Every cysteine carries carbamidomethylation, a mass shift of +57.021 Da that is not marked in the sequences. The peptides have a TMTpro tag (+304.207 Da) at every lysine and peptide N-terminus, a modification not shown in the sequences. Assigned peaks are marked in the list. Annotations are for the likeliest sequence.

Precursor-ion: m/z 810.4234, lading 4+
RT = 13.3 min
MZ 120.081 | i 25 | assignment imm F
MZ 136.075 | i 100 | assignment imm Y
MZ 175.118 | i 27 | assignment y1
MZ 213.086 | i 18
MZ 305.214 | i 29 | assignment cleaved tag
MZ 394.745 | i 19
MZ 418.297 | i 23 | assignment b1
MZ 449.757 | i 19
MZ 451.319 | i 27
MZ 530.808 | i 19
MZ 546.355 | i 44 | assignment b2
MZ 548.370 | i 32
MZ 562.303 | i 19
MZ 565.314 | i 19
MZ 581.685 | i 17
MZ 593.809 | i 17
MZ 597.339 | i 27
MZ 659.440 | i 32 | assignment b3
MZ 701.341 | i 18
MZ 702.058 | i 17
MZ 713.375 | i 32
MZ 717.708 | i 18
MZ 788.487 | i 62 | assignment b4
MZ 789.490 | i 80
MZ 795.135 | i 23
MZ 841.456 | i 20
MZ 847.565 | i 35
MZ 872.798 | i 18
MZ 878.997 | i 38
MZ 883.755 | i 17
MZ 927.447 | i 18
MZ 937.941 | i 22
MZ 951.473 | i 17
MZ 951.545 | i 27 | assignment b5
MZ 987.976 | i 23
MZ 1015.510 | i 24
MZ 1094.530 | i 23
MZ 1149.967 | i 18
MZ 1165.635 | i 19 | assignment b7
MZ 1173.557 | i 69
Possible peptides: {"LQLEYVDVVFANRPDSNTPMEEIVR": "fairly confident, 90%"}
Molecular formula: C137[13C]7H229N35[15N]2O45S
Intensity explained: 34%
Bonds covered: 7 of 24
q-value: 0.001
From protein: Voltage-gated potassium channel subunit beta-1 (KCNAB1, Q14722)
Location: 199-223
Observed mass: 3237.664 Da
Stretches of unproven order: V6-D7, V8-V24

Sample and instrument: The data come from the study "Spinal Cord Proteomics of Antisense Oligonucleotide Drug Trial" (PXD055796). Sample: Homo sapiens. The sample: run type: fraction series; material: spinal cord tissue; extract: high-pH reversed-phase peptide fraction; fraction: 87. The proteins had been digested by trypsin. Precursors were fragmented using HCD; instrument: Orbitrap Astral.